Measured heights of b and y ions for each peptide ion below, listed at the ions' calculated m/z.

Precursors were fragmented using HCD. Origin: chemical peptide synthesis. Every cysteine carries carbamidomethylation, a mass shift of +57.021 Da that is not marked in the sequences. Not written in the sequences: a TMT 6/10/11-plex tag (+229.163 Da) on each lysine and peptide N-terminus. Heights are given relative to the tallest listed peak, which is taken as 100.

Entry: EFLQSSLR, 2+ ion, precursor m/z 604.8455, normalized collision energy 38
175.12 100 "y1"
288.20 6 "y2"
359.21 44 "b1"
375.24 7 "y3"
462.27 11 "y4"
506.28 49 "b2"
590.33 14 "y5"
619.37 51 "b3"
703.41 14 "y6"
747.42 32 "b4"
834.46 20 "b5"
850.48 33 "y7"
921.49 27 "b6"
1034.57 12 "b7"

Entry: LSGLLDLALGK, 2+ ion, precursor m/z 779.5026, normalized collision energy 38
343.25 46 "b1"
376.28 28 "y1"
430.29 27 "b2"
433.30 59 "y2"
487.31 25 "b3"
546.38 38 "y3"
600.39 39 "b4"
617.42 34 "y4"
713.48 20 "b5"
730.50 66 "y5"
828.50 100 "b6"
845.53 30 "y6"
941.59 28 "b7"
958.61 22 "y7"
1012.62 31 "b8"
1071.70 5 "y8"
1125.71 17 "b9"
1128.72 14 "y9"
1182.73 6 "b10"
1215.75 25 "y10"

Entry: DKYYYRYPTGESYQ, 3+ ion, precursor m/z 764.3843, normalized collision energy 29
147.08 100 "y1"
310.14 34 "y2"
345.20 20 "b1"
351.73 7 "b2 2+"
433.26 6 "b3 2+"
514.79 12 "b4 2+"
596.33 10 "b5 2+"
674.38 19 "b6 2+"
702.46 2 "b2"
755.91 9 "b7 2+"
781.34 5 "y7"
804.43 3 "b8 2+"
854.96 8 "b9 2+"
883.47 11 "b10 2+"
944.40 2 "y8"
947.99 59 "b11 2+"
973.98 16 "y13 2+"
991.51 69 "b12 2+"
1073.04 26 "b13 2+"
1263.56 3 "y10"

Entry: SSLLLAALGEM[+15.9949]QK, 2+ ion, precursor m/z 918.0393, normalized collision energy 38
317.20 28 "b1"
376.28 34 "y1"
404.23 45 "b2"
504.33 22 "y2"
517.32 82 "b3"
630.40 100 "b4"
651.37 5 "y3"
743.49 65 "b5"
780.41 2 "y4"
814.52 53 "b6"
837.43 9 "y5"
885.56 47 "b7"
950.52 5 "y6"
998.64 14 "b8"
1021.55 5 "y7"
1055.67 8 "b9"
1092.59 5 "y8"
1184.71 7 "b10"
1205.68 4 "y9"
1318.76 2 "y10"

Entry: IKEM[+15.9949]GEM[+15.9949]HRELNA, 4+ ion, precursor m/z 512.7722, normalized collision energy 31
204.10 14 "y2"
350.76 7 "b2 2+"
370.20 2 "y6 2+"
415.28 23 "b3 2+"
443.71 9 "y7 2+"
488.80 14 "b4 2+"
517.31 28 "b5 2+"
534.95 7 "b9 3+"
577.97 37 "b10 3+"
581.83 44 "b6 2+"
602.33 14 "y5"
615.66 51 "b11 3+"
653.68 100 "b12 3+"
655.35 9 "b7 2+"
739.38 16 "y6"
886.42 2 "y7"

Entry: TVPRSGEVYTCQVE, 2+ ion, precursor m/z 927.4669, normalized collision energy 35
148.06 13 "y1"
247.13 10 "y2"
331.22 24 "b1"
375.19 3 "y3"
430.29 26 "b2"
478.77 18 "b7 2+"
528.31 7 "b8 2+"
535.22 4 "y4"
609.84 12 "b9 2+"
660.36 18 "b10 2+"
683.44 4 "b4"
740.38 42 "b11 2+"
804.41 100 "b12 2+"
853.94 23 "b13 2+"
956.54 12 "b7"
1055.60 7 "b8"
1218.67 9 "b9"
1319.72 6 "b10"
1424.65 8 "y12"
1479.75 2 "b11"
1523.72 3 "y13"

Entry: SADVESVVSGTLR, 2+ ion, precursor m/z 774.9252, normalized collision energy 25
175.12 20 "y1"
503.27 100 "b3"
731.38 40 "b5"
818.47 20 "y8"
917.48 20 "b7"
1016.55 20 "b8"
1046.58 100 "y10"

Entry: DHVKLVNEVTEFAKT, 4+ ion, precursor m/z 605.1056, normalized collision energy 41
120.07 5 "y1"
241.63 13 "b2 2+"
291.17 11 "b3 2+"
313.53 100 "b4 3+"
345.20 28 "b1"
348.22 1 "y4 2+"
351.23 67 "b5 3+"
384.25 18 "b6 3+"
422.26 44 "b7 3+"
465.28 45 "b8 3+"
469.79 81 "b4 2+"
477.32 70 "y2"
482.26 38 "b2"
498.30 3 "b9 3+"
526.34 64 "b5 2+"
531.98 1 "b10 3+"
548.36 59 "y3"
575.87 48 "b6 2+"
581.32 7 "b3"
632.89 53 "b7 2+"
695.43 34 "y4"
697.41 69 "b8 2+"
746.95 11 "b9 2+"
797.47 4 "b10 2+"
824.47 11 "y5"
861.99 4 "b11 2+"
925.52 13 "y6"
938.58 1 "b4"

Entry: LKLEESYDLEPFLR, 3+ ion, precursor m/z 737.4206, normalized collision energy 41
175.12 36 "y1"
218.14 1 "y3 2+"
288.20 5 "y2"
343.25 13 "b1"
350.76 12 "b2 2+"
407.30 7 "b3 2+"
435.27 2 "y3"
471.82 20 "b4 2+"
532.32 65 "y4"
536.34 18 "b5 2+"
579.86 15 "b6 2+"
661.39 9 "b7 2+"
700.51 3 "b2"
718.91 100 "b8 2+"
774.45 37 "y6"
775.45 26 "b9 2+"
813.60 1 "b3"
839.97 15 "b10 2+"
888.50 1 "b11 2+"
889.48 7 "y7"
934.50 4 "y13 2+"
942.64 2 "b4"
1018.57 2 "b13 2+"
1052.54 4 "y8"
1071.68 2 "b5"
1139.57 9 "y9"
1158.71 1 "b6"
1268.62 5 "y10"
1397.66 5 "y11"
1436.80 3 "b8"
1510.74 4 "y12"

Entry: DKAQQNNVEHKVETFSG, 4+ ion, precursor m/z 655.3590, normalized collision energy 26
163.07 12 "y2"
310.14 6 "y3"
345.20 6 "b1"
351.73 6 "b2 2+"
387.25 6 "b3 2+"
451.28 25 "b4 2+"
515.31 19 "b5 2+"
541.63 44 "b10 3+"
567.31 50 "y8 2+"
572.33 25 "b6 2+"
629.35 100 "b7 2+"
631.83 12 "y9 2+"
660.71 81 "b11 3+"
678.89 31 "b8 2+"
693.74 25 "b12 3+"
736.75 31 "b13 3+"
743.41 62 "b9 2+"
770.43 19 "b14 3+"
996.56 6 "y7"
1133.62 12 "y8"
1262.66 12 "y9"

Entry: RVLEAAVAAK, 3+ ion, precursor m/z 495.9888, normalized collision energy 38
193.64 5 "b1 2+"
299.72 3 "b3 2+"
364.24 36 "b4 2+"
376.28 48 "y1"
399.76 35 "b5 2+"
435.27 49 "b6 2+"
447.31 76 "y2"
484.81 28 "b7 2+"
518.35 100 "y3"
520.33 15 "b8 2+"
617.42 20 "y4"
688.46 8 "y5"
727.47 12 "b4"
759.49 5 "y6"
798.50 11 "b5"
869.54 26 "b6"
968.61 4 "b7"
1039.65 3 "b8"
1110.68 2 "b9"

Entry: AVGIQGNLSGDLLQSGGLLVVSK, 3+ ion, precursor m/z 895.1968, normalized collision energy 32
301.21 8 "b1"
376.28 62 "y1"
400.28 15 "b2"
457.30 4 "b3"
463.31 81 "y2"
562.38 100 "y3"
570.38 31 "b4"
661.44 85 "y4"
698.44 38 "b5"
755.46 12 "b6"
774.53 62 "y5"
869.50 38 "b7"
887.61 12 "y6"
944.63 19 "y7"
982.59 35 "b8"
1001.66 31 "y8"
1069.62 23 "b9"
1088.69 35 "y9"
1126.64 8 "b10"
1216.75 27 "y10"
1241.67 46 "b11"
1329.83 8 "y11"
1354.75 35 "b12"
1467.84 42 "b13"
1595.90 8 "b14"

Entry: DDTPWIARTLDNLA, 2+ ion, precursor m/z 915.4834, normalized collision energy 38
203.14 3 "y2"
345.20 33 "b1"
460.22 100 "b2"
561.27 35 "b3"
592.82 7 "b8 2+"
643.34 2 "b9 2+"
658.32 3 "b4"
685.88 2 "y12 2+"
699.88 6 "b10 2+"
757.40 53 "b11 2+"
802.44 3 "y7"
814.42 14 "b12 2+"
844.40 37 "b5"
870.96 4 "b13 2+"
873.48 7 "y8"
957.49 18 "b6"
986.56 4 "y9"
1028.53 7 "b7"
1172.64 4 "y10"
1269.69 23 "y11"
1370.74 19 "y12"
1485.77 7 "y13"